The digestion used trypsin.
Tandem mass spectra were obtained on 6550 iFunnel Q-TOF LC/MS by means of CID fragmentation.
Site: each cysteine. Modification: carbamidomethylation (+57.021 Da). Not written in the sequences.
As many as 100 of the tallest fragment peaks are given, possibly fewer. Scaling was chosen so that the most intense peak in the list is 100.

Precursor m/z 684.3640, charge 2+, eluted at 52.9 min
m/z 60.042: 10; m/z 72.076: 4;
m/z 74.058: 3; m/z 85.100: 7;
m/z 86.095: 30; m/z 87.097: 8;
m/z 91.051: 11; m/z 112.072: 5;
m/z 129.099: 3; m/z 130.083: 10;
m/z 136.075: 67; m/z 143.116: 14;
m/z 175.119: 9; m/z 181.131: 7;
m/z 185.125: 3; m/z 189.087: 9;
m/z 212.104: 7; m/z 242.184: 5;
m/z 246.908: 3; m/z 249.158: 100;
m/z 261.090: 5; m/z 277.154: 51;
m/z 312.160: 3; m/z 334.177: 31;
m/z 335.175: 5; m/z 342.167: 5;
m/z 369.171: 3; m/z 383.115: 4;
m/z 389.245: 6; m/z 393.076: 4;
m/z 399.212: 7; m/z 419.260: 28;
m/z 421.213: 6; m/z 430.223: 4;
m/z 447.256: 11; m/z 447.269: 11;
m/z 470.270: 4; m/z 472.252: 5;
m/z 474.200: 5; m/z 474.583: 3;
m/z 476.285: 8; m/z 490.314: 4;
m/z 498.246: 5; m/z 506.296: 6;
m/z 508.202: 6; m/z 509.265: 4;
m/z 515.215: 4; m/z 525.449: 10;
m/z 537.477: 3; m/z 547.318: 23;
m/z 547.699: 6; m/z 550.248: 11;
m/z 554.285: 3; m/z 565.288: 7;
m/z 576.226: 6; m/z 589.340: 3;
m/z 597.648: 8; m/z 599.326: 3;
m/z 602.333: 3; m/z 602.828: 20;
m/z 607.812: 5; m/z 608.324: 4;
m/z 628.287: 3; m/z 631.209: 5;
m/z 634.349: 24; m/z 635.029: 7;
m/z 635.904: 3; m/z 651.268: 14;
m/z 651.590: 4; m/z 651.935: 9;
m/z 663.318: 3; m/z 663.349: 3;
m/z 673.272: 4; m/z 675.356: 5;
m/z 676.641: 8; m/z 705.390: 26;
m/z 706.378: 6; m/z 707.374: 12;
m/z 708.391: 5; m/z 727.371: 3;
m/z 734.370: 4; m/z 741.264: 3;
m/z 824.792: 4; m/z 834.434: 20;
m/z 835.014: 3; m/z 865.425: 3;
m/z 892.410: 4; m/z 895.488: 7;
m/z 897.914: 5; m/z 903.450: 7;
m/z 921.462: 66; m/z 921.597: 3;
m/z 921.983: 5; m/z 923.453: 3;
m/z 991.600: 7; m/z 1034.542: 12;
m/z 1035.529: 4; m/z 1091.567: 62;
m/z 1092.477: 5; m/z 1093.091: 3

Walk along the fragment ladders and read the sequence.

Precursor m/z 684.3640, charge 2+, neutral mass 1366.713 Da.

y ladder from the C-terminus, baseline water + proton = 19.018:
y1 175.119: +156.101 = R
y3 389.245: +214.126 = tentatively L/I + T, order unknown
y4 476.285: +87.040 = S
y5 547.318: +71.033 = A
y6 634.349: +87.031 = S
y7 705.390: +71.041 = A
y8 834.434: +129.044 = E
y9 921.462: +87.028 = S
y10 1034.542: +113.080 = L/I
y11 1091.567: +57.025 = G
Beyond the last y ion, up to the whole peptide (MH+): 276.15 = tentatively L/I + Y, order unknown

b-ion series, N-terminus onward, starting at 1.007 (a proton):
b2 277.154: +276.147 = tentatively L/I + Y, order unknown
b3 334.177: +57.023 = G
b4 447.256: +113.079 = L/I
b 734.370: +287.114 = tentatively T + W, order unknown

These singly charged ions give only part of the sequence: <276.147>GLSEASAS<214.126>R. Each L may be isoleucine.

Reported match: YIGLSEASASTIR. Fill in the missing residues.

276.147 Da is YI, whose residues add up to 276.147.
214.126 Da is TI, whose residues add up to 214.132.
The whole peptide comes to 1366.709 Da, against 1366.713 measured.

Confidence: 0.99
Fragment assignments: 175.119 -> y1, 389.245 -> y3, 476.285 -> y4, 547.318 -> y5, 634.349 -> y6, 705.390 -> y7, 834.434 -> y8, 921.462 -> y9, 1034.542 -> y10, 1091.567 -> y11, 602.828 -> y12++, 277.154 -> b2, 334.177 -> b3, 447.256 -> b4, 734.370 -> b7, 903.450 -> y9-H2O, 509.265 -> y10-NH3++, 249.158 -> a2, 706.378 -> a7, 675.356 -> precursor-H2O++, 189.087 -> internal-ST, 86.095 -> immonium L/I, 136.075 -> immonium Y